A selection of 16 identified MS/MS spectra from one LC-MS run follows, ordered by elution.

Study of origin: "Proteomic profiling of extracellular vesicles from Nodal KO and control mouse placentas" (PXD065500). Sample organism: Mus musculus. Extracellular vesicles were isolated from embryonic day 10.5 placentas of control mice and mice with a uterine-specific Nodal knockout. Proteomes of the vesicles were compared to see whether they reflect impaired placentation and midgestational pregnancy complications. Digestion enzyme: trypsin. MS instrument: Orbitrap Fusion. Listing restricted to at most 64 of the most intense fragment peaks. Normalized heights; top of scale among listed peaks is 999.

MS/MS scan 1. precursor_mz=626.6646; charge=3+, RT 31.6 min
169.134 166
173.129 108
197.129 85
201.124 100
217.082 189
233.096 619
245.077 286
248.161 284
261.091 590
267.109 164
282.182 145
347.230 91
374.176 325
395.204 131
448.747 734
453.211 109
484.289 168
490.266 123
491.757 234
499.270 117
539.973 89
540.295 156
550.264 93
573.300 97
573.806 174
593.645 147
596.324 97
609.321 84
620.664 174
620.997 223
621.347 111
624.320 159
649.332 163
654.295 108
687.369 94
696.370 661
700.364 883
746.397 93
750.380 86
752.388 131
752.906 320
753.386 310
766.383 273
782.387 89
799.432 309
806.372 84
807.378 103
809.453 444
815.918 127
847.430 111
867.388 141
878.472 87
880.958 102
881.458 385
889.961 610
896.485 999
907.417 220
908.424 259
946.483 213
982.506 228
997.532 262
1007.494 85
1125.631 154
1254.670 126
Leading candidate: VC[+58.0055]LLHEKTPVSEHVTK
Match probability: 90%
Ion assignments: 169.13 = int PV-CO, 173.13 = int VT-CO, 197.13 = int PV, 201.12 = int VT, 217.08 = int SE, 233.10 = a2, 248.16 = y2, 261.09 = b2, 267.11 = int HE, 347.23 = y3, 374.18 = b3, 395.20 = int HEK, 448.75 = y8²⁺, 453.21 = int VSEH, 484.29 = y4, 490.27 = y9-H2O²⁺, 491.76 = b8²⁺, 499.27 = y9²⁺, 539.97 = y14³⁺, 550.26 = int PVSEH, 593.65 = y15³⁺, 596.32 = a5, 620.66 = prec-H2O³⁺, 621.00 = prec-H2O³⁺ isotope, 624.32 = b5, 649.33 = int PVSEHV, 687.37 = y12-H2O²⁺, 696.37 = y12²⁺, 700.36 = y6, 752.91 = y13²⁺, 766.38 = b13²⁺, 799.43 = y7, 809.45 = y14²⁺, 815.92 = b14²⁺, 878.47 = y8-H2O, 880.96 = y15-H2O²⁺, 881.46 = b7, 889.96 = y15²⁺, 896.49 = y8, 982.51 = b8, 997.53 = y9, 1125.63 = y10, 1254.67 = y11

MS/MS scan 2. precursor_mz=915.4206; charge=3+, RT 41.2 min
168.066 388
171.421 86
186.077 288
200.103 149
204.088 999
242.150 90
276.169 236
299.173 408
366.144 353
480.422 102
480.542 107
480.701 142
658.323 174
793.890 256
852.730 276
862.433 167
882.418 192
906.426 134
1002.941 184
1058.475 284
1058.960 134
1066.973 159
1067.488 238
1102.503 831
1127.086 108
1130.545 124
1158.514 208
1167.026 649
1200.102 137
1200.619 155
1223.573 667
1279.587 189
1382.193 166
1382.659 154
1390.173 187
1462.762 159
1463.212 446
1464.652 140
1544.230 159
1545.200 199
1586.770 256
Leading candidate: VAQLEAQC[+58.0055]QEPC[+58.0055]KDSVQIHDTTGK
Match probability: 90%
Ion assignments: 200.10 = int AQ, 242.15 = int QL, 299.17 = b3, 658.32 = y6, 793.89 = y14²⁺, 882.42 = y8-NH3, 1002.94 = y17²⁺, 1058.48 = y18-NH3²⁺, 1058.96 = y18-NH3²⁺ isotope, 1066.97 = y18²⁺, 1067.49 = y18²⁺ isotope, 1102.50 = y19²⁺, 1130.55 = a10, 1158.51 = b10, 1167.03 = y20²⁺, 1200.62 = y11, 1223.57 = y21²⁺, 1586.77 = y14

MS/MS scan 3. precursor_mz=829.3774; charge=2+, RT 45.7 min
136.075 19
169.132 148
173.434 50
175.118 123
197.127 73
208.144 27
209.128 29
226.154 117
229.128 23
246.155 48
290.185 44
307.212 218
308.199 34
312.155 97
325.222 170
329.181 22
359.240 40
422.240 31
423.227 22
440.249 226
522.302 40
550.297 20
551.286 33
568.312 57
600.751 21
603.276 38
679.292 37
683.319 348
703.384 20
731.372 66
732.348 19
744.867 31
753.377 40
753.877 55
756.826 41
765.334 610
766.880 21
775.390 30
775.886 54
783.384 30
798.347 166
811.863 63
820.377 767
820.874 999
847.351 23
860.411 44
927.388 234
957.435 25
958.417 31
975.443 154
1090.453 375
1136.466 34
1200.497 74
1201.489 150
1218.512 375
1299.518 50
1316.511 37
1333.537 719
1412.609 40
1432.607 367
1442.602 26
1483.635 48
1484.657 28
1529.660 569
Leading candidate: KPVDQYEDC[+58.0055]YLAR
Match probability: 90%
Ion assignments: 136.08 = Y immonium, 169.13 = int PV-CO, 175.12 = y1, 197.13 = int PV, 208.14 = b2-H2O, 209.13 = b2-NH3, 226.15 = b2, 229.13 = y2-NH3, 246.16 = y2, 307.21 = b3-H2O, 308.20 = b3-NH3, 312.16 = int PVD, 325.22 = b3, 359.24 = y3, 422.24 = b4-H2O, 423.23 = b4-NH3, 440.25 = b4, 522.30 = y4, 550.30 = b5-H2O, 551.29 = b5-NH3, 568.31 = b5, 600.75 = y9-H2O²⁺, 603.28 = int PVDQY, 683.32 = y5, 703.38 = a6, 731.37 = b6, 756.83 = y12-NH3²⁺, 765.33 = y12²⁺, 798.35 = y6, 820.38 = prec-H2O²⁺, 820.87 = prec-NH3²⁺, 860.41 = b7, 927.39 = y7, 957.44 = b8-H2O, 958.42 = b8-NH3, 975.44 = b8, 1090.45 = y8, 1136.47 = b9, 1200.50 = y9-H2O, 1201.49 = y9-NH3, 1218.51 = y9, 1299.52 = b10, 1316.51 = y10-NH3, 1333.54 = y10, 1412.61 = b11, 1432.61 = y11, 1483.64 = b12, 1484.66 = b12 isotope, 1529.66 = y12

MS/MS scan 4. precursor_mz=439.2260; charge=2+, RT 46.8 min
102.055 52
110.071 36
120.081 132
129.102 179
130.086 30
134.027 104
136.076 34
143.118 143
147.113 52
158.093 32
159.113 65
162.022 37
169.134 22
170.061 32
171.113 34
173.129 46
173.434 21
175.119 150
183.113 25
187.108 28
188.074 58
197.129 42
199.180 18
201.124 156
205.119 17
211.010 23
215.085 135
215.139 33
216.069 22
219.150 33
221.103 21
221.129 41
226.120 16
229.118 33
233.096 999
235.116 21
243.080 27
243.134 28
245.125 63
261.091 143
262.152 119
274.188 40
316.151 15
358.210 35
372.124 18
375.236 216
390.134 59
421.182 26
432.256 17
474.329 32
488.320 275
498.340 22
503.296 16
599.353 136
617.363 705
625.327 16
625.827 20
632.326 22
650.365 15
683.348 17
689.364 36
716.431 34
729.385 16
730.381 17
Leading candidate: C[+58.0055]VEILSR
Match probability: 90%
Ion assignments: 102.06 = E immonium, 134.03 = a1, 158.09 = y1-NH3, 173.13 = int LS-CO, 175.12 = y1, 183.11 = int LS-H2O, 201.12 = int LS, 215.14 = int EI-CO, 229.12 = int VE, 233.10 = a2, 243.08 = b2-H2O, 243.13 = int EI, 245.13 = y2-NH3, 261.09 = b2, 262.15 = y2, 358.21 = y3-NH3, 372.12 = b3-H2O, 375.24 = y3, 390.13 = b3, 488.32 = y4, 599.35 = y5-H2O, 617.36 = y5, 716.43 = y6

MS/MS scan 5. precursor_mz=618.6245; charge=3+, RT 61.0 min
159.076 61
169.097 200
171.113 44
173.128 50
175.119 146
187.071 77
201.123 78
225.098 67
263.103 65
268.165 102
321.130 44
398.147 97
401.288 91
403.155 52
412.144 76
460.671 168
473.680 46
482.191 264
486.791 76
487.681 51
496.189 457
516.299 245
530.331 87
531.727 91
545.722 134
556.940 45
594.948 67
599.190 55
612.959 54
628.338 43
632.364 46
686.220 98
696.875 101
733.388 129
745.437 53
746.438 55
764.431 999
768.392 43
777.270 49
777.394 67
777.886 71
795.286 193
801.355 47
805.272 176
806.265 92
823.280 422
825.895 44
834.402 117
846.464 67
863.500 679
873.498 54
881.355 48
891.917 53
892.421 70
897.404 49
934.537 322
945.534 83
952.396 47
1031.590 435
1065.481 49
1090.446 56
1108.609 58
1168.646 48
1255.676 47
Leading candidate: ADNC[+58.0055]HSHPAVFSEILR
Match probability: 90%
Ion assignments: 159.08 = a2, 169.10 = int PA, 171.11 = int AV, 175.12 = y1, 187.07 = b2, 225.10 = int HS, 268.17 = int PAV, 401.29 = y3, 412.14 = b7²⁺, 460.67 = b8²⁺, 487.68 = b9-NH3²⁺, 496.19 = b9²⁺, 516.30 = y9²⁺, 530.33 = y4, 545.72 = b10²⁺, 594.95 = y15³⁺, 599.19 = b5, 686.22 = b6, 696.88 = y12²⁺, 764.43 = y6, 795.29 = a7, 805.27 = b7-H2O, 806.27 = b7-H2O isotope, 823.28 = b7, 825.90 = y14-NH3²⁺, 834.40 = y14²⁺, 863.50 = y7, 891.92 = y15²⁺, 892.42 = y15²⁺ isotope, 934.54 = y8, 1031.59 = y9, 1090.45 = b10, 1168.65 = y10, 1255.68 = y11

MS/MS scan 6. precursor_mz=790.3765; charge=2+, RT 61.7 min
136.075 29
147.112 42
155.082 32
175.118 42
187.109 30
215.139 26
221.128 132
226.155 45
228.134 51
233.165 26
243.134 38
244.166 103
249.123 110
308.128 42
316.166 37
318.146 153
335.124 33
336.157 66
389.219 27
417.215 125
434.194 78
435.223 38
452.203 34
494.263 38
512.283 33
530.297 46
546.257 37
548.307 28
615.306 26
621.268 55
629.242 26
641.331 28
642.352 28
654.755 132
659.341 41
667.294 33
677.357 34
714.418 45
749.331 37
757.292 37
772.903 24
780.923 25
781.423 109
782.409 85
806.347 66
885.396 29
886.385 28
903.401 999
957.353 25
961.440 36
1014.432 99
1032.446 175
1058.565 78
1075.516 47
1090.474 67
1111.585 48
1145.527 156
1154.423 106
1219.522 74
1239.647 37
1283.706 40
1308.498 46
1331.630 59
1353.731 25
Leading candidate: TFSVLEPGGAGGC[+58.0055]AQK
Match probability: 90%
Ion assignments: 147.11 = y1, 155.08 = int PG, 187.11 = int SV, 215.14 = int LE-CO, 221.13 = a2, 243.13 = int LE, 249.12 = b2, 318.15 = b3-H2O, 336.16 = b3, 417.22 = b4-H2O, 435.22 = b4, 452.20 = y10²⁺, 530.30 = b5-H2O, 548.31 = b5, 621.27 = y6, 659.34 = b6-H2O, 677.36 = b6, 749.33 = y8, 806.35 = y9, 886.39 = y10-NH3, 903.40 = y10, 1014.43 = y11-H2O, 1032.45 = y11, 1145.53 = y12, 1331.63 = y14

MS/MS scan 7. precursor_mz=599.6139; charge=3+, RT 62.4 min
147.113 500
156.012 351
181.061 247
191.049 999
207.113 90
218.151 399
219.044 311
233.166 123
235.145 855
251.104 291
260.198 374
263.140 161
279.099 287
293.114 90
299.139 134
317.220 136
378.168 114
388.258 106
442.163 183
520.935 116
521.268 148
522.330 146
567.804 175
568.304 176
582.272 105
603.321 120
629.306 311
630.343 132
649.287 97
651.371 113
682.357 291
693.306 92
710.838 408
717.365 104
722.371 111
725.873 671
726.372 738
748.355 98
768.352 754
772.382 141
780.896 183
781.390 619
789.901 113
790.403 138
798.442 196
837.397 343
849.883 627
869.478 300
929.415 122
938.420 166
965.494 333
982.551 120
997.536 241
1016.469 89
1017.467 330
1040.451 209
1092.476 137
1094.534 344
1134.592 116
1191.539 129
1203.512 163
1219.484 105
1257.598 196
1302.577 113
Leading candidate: GC[+58.0055]QSGTAHQAFEYVLK
Match probability: 90%
Ion assignments: 147.11 = y1, 191.05 = a2, 219.04 = b2, 260.20 = y2, 522.33 = y4, 567.80 = y9²⁺, 568.30 = y9²⁺ isotope, 603.32 = y10²⁺, 651.37 = y5, 682.36 = y12²⁺, 717.37 = y13-NH3²⁺, 725.87 = y13²⁺, 726.37 = y13²⁺ isotope, 780.90 = y14-H2O²⁺, 789.90 = y14²⁺, 790.40 = y14²⁺ isotope, 798.44 = y6, 869.48 = y7, 997.54 = y8, 1134.59 = y9

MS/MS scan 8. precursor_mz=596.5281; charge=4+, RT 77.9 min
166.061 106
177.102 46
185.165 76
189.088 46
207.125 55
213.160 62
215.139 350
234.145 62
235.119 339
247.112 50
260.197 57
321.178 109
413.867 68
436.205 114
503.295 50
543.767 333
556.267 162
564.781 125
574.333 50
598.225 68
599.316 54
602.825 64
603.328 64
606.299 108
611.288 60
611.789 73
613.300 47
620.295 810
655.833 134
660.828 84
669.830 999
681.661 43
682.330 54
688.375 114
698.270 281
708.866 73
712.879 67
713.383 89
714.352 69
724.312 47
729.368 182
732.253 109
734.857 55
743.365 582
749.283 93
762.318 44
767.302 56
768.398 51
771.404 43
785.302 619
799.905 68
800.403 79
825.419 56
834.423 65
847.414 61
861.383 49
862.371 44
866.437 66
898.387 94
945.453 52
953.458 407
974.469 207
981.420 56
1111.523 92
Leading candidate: C[+58.0055]LDRSEVLHQVFISTC[+58.0055]DSSK
Match probability: 90%
Ion assignments: 185.17 = int VL-CO, 189.09 = int ST, 213.16 = int VL, 234.15 = y2, 247.11 = a2, 321.18 = y3, 413.87 = b10³⁺, 436.21 = y4, 556.27 = b9²⁺, 611.29 = b10-H2O²⁺, 611.79 = b10-H2O²⁺ isotope, 613.30 = y16³⁺, 620.30 = b10²⁺, 660.83 = b11-H2O²⁺, 669.83 = b11²⁺, 698.27 = y6, 734.86 = b12-NH3²⁺, 743.37 = b12²⁺, 762.32 = b6, 785.30 = y7, 799.91 = b13²⁺, 800.40 = b13²⁺ isotope, 834.42 = b14-H2O²⁺, 861.38 = b7, 862.37 = b7 isotope, 898.39 = y8, 974.47 = b8, 1111.52 = b9

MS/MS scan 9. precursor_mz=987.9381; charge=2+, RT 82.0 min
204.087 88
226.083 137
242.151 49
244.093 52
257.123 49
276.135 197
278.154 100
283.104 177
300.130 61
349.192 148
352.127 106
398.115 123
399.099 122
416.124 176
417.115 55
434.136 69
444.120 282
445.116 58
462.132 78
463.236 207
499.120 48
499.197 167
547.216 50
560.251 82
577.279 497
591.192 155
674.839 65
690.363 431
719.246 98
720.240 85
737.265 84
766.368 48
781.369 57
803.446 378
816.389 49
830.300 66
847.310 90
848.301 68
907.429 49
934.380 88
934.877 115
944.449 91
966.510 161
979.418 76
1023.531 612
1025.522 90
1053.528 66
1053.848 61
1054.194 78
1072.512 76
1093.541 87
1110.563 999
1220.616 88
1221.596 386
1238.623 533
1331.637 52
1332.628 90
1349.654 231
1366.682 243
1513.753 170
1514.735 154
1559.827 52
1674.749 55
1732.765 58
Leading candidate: ENGC[+58.0055]FQQSGYLLNNAMK
Match probability: 90%
Ion assignments: 226.08 = b2-H2O, 244.09 = b2, 257.12 = int QQ, 276.14 = int FQ, 278.15 = y2, 283.10 = b3-H2O, 300.13 = int NNA, 349.19 = y3, 434.14 = a4, 444.12 = b4-H2O, 445.12 = b4-H2O isotope, 462.13 = b4, 463.24 = y4, 560.25 = y5-NH3, 577.28 = y5, 591.19 = b5-H2O, 674.84 = y12-H2O²⁺, 690.36 = y6, 719.25 = b6-H2O, 720.24 = b6-H2O isotope, 737.27 = b6, 803.45 = y7, 847.31 = b7-H2O, 848.30 = b7-H2O isotope, 966.51 = y8, 1023.53 = y9, 1093.54 = y10-NH3, 1110.56 = y10, 1220.62 = y11-H2O, 1221.60 = y11-NH3, 1238.62 = y11, 1349.65 = y12-NH3, 1366.68 = y12, 1513.75 = y13, 1514.74 = y13 isotope

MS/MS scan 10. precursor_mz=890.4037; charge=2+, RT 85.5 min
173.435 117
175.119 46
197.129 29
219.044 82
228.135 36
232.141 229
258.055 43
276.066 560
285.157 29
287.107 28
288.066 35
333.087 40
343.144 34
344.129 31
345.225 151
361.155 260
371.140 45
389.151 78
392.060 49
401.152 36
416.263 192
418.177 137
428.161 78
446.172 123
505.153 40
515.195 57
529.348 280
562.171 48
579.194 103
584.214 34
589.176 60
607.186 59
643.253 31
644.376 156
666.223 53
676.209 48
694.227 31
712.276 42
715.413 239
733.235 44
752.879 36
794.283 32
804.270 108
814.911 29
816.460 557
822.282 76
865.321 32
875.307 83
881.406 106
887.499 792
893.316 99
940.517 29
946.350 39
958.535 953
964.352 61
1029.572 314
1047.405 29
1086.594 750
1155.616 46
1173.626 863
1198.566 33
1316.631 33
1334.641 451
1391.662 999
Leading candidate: C[+58.0055]GGLGC[+58.0055]SGAAATADLALGR
Match probability: 90%
Ion assignments: 175.12 = y1, 219.04 = b2, 228.14 = int GGL, 232.14 = y2, 258.06 = b3-H2O, 276.07 = b3, 285.16 = int GGLG, 345.23 = y3, 361.16 = a4, 371.14 = b4-H2O, 389.15 = b4, 416.26 = y4, 418.18 = a5, 428.16 = b5-H2O, 446.17 = b5, 529.35 = y5, 579.19 = a6, 589.18 = b6-H2O, 607.19 = b6, 644.38 = y6, 676.21 = b7-H2O, 715.41 = y7, 733.24 = b8-H2O, 752.88 = y16²⁺, 794.28 = a9, 804.27 = b9-H2O, 816.46 = y8, 822.28 = b9, 865.32 = a10, 875.31 = b10-H2O, 881.41 = prec-H2O²⁺, 887.50 = y9, 893.32 = b10, 940.52 = y10-H2O, 946.35 = b11-H2O, 958.54 = y10, 964.35 = b11, 1029.57 = y11, 1086.59 = y12, 1155.62 = y13-H2O, 1173.63 = y13, 1316.63 = y14-H2O, 1334.64 = y14, 1391.66 = y15

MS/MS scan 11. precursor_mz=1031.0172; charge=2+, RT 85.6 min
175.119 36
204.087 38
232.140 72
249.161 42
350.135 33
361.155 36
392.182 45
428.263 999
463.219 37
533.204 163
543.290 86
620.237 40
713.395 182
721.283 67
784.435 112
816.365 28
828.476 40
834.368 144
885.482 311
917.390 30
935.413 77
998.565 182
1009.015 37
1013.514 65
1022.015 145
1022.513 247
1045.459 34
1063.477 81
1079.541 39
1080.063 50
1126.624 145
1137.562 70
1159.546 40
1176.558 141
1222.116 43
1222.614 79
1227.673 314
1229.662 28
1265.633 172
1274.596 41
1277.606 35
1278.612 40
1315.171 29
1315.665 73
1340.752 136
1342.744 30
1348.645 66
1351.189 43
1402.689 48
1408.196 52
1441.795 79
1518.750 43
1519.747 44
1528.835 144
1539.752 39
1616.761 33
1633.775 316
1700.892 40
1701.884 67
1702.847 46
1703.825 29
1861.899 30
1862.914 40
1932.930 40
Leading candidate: KAC[+58.0055]GDSTLTQITAGLDPVGR
Match probability: 90%
Ion assignments: 175.12 = y1, 232.14 = y2, 361.16 = b3, 428.26 = y4, 533.20 = b5, 543.29 = y5, 620.24 = b6, 713.40 = y7, 721.28 = b7, 784.44 = y8, 834.37 = b8, 885.48 = y9, 935.41 = b9, 998.57 = y10, 1022.02 = prec-H2O²⁺, 1022.51 = prec-NH3²⁺, 1045.46 = b10-H2O, 1063.48 = b10, 1126.62 = y11, 1176.56 = b11, 1227.67 = y12, 1277.61 = b12, 1278.61 = b12 isotope, 1340.75 = y13, 1348.65 = b13, 1441.80 = y14, 1518.75 = b15, 1519.75 = b15 isotope, 1528.84 = y15, 1616.76 = b16-NH3, 1633.78 = b16, 1700.89 = y17, 1701.88 = y17 isotope, 1861.90 = y18, 1862.91 = y18 isotope, 1932.93 = y19

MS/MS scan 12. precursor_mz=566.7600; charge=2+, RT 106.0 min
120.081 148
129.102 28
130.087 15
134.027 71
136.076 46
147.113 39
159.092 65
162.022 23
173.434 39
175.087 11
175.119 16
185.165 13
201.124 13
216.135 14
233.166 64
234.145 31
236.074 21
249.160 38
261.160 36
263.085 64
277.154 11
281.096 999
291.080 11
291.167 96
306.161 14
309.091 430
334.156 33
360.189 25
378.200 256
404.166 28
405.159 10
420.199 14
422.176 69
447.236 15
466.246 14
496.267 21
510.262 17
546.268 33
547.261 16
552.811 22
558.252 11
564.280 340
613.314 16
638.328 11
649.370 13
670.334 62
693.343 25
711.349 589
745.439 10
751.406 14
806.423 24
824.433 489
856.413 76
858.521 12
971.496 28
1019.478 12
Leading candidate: C[+58.0055]FLFWSGSK
Match probability: 90%
Ion assignments: 120.08 = F immonium, 129.10 = y1-H2O, 130.09 = y1-NH3, 134.03 = a1, 147.11 = y1, 159.09 = W immonium, 216.14 = y2-H2O, 233.17 = int FL-CO, 234.15 = y2, 261.16 = int FL, 281.10 = a2, 291.08 = b2-H2O, 291.17 = y3, 306.16 = int FW-CO, 309.09 = b2, 334.16 = int FW, 360.19 = y4-H2O, 378.20 = y4, 404.17 = b3-H2O, 422.18 = b3, 447.24 = int LFW, 546.27 = y5-H2O, 558.25 = prec-NH3²⁺, 564.28 = y5, 693.34 = y6-H2O, 711.35 = y6, 806.42 = y7-H2O, 824.43 = y7, 971.50 = y8
Likely also present: LYWGFFSGR (2+, m/z 566.78): 175.12 = y1, 277.15 = b2, 466.25 = y4, 613.31 = y5, 670.33 = y6, 856.41 = y7, 1019.48 = y8

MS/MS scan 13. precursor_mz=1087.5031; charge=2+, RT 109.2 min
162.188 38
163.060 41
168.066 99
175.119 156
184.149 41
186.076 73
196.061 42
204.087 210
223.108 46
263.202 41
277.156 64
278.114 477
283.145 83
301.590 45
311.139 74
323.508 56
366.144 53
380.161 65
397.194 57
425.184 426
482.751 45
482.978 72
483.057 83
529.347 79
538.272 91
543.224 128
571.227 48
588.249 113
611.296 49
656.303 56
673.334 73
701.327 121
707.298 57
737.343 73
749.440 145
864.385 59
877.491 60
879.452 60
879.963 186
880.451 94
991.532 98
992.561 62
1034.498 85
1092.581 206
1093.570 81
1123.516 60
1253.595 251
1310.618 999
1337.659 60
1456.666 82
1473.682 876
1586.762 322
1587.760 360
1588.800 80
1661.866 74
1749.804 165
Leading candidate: YNFYLYGC[+58.0055]TNQGYQLLR
Match probability: 90%
Ion assignments: 175.12 = y1, 277.16 = int YL, 278.11 = b2, 283.15 = int FY-CO, 311.14 = int FY, 425.18 = b3, 529.35 = y4, 538.27 = int NFYL, 588.25 = b4, 673.33 = a5, 701.33 = b5, 737.34 = y12²⁺, 877.49 = y7, 991.53 = y8, 1092.58 = y9, 1093.57 = y9 isotope, 1253.60 = y10, 1310.62 = y11, 1456.67 = y12-NH3, 1473.68 = y12, 1586.76 = y13, 1587.76 = y13 isotope

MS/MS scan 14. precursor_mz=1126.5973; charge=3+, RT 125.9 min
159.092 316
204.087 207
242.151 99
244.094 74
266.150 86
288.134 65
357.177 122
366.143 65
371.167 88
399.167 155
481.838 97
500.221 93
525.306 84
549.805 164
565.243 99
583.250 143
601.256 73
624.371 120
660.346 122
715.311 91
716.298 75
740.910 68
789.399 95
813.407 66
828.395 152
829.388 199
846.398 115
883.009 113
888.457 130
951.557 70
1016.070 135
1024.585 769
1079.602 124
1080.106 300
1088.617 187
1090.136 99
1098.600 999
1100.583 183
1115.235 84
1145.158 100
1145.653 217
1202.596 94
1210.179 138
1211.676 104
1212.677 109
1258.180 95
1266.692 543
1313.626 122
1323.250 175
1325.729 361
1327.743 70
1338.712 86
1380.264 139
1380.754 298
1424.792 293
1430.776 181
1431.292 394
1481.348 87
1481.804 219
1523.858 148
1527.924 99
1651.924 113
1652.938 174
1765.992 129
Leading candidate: ETWTTNINEIQPSVLQVVNLPIVERPVC[+58.0055]K
Match probability: 90%
Ion assignments: 159.09 = W immonium, 242.15 = int IQ, 244.09 = int NE, 288.13 = int TW, 357.18 = int INE, 399.17 = b3-H2O, 500.22 = b4-H2O, 525.31 = int PSVLQ, 549.81 = y9²⁺, 601.26 = b5-H2O, 624.37 = int PSVLQV, 660.35 = y5, 715.31 = b6-H2O, 716.30 = b6-NH3, 789.40 = y6, 828.40 = b7-H2O, 829.39 = b7-NH3, 846.40 = b7, 883.01 = y15²⁺, 888.46 = y7, 1016.07 = y18-NH3²⁺, 1024.59 = y18²⁺, 1079.60 = y19-H2O²⁺, 1080.11 = y19-NH3²⁺, 1088.62 = y19²⁺, 1098.60 = y9, 1145.16 = y20²⁺, 1145.65 = y20²⁺ isotope, 1202.60 = b10, 1211.68 = y10, 1212.68 = y10 isotope, 1258.18 = y22-NH3²⁺, 1266.69 = y22²⁺, 1313.63 = b11-NH3, 1323.25 = y23²⁺, 1325.73 = y11, 1380.26 = y24²⁺, 1380.75 = y24²⁺ isotope, 1424.79 = y12, 1430.78 = y25²⁺, 1431.29 = y25²⁺ isotope, 1523.86 = y13, 1651.92 = y14, 1652.94 = y14 isotope

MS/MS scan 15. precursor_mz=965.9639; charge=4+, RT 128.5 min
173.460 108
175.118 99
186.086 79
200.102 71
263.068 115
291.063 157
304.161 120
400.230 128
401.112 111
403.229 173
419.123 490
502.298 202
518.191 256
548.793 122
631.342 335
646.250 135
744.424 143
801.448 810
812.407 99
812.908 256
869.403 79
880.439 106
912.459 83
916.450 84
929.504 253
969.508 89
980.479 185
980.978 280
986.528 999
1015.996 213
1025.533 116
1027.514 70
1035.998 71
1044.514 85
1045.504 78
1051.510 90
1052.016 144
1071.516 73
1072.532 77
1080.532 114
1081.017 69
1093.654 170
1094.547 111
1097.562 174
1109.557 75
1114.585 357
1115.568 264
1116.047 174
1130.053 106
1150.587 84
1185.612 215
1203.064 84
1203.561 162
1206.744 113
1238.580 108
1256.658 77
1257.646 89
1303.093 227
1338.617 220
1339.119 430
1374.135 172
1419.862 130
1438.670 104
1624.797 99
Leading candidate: C[+58.0055]EQVQPGYFRPFLDHLTWEAEAAQGQGLEVVER
Match probability: 90%
Ion assignments: 175.12 = y1, 186.09 = int QG, 200.10 = int AQ, 263.07 = a2, 291.06 = b2, 304.16 = y2, 401.11 = b3-H2O, 403.23 = y3, 419.12 = b3, 502.30 = y4, 518.19 = b4, 548.79 = y10-H2O²⁺, 631.34 = y5, 646.25 = b5, 744.42 = y6, 801.45 = y7, 929.50 = y8, 969.51 = y9-NH3, 986.53 = y9, 1045.50 = b17²⁺, 1072.53 = y28³⁺, 1097.56 = y10-NH3, 1114.59 = y10, 1185.61 = y11, 1203.06 = b19²⁺, 1203.56 = b19²⁺ isotope, 1238.58 = b20²⁺, 1256.66 = y12, 1257.65 = y12 isotope, 1303.09 = b21²⁺, 1338.62 = b22²⁺, 1339.12 = b22²⁺ isotope, 1374.14 = b23²⁺

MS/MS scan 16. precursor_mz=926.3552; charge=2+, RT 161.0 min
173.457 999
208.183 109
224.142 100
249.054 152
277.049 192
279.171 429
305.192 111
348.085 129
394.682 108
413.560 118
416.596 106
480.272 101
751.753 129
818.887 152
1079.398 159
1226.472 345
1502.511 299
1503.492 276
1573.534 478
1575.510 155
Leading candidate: DC[+58.0055]FGC[+58.0055]LREWC[+58.0055]DAFL
Match probability: 90%
Ion assignments: 249.05 = a2, 277.05 = b2, 279.17 = y2, 348.09 = int C[+58.0055]DA, 751.75 = b11²⁺, 1226.47 = b9, 1502.51 = b11, 1503.49 = b11 isotope, 1573.53 = b12